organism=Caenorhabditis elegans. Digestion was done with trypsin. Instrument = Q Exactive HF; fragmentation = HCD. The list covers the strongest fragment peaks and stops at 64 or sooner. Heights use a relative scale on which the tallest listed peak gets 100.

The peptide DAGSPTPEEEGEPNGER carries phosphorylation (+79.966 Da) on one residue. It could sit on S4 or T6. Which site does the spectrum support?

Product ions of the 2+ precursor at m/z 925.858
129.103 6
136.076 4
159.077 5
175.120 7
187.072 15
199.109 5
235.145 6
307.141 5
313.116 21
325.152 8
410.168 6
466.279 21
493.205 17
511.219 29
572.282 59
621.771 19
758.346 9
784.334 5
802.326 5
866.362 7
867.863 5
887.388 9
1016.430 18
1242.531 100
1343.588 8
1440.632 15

The modified site is S4, giving DAGS[+79.9663]PTPEEEGEPNGER. S4, not T6, is consistent with y12 at 1343.588 and y13 at 1440.632.

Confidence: high, 99%
Assigned peaks: 159.077 -> a2, 175.120 -> y1, 187.072 -> b2, 199.109 -> internal-PT, 313.116 -> b4-H3PO4, 410.168 -> b5-H3PO4, 511.219 -> b6-H3PO4, 572.282 -> y5, 621.771 -> y11^2, 758.346 -> y7, 866.362 -> b9-H3PO4, 887.388 -> y8, 1016.430 -> y9, 1242.531 -> y11, 1343.588 -> y12, 1440.632 -> y13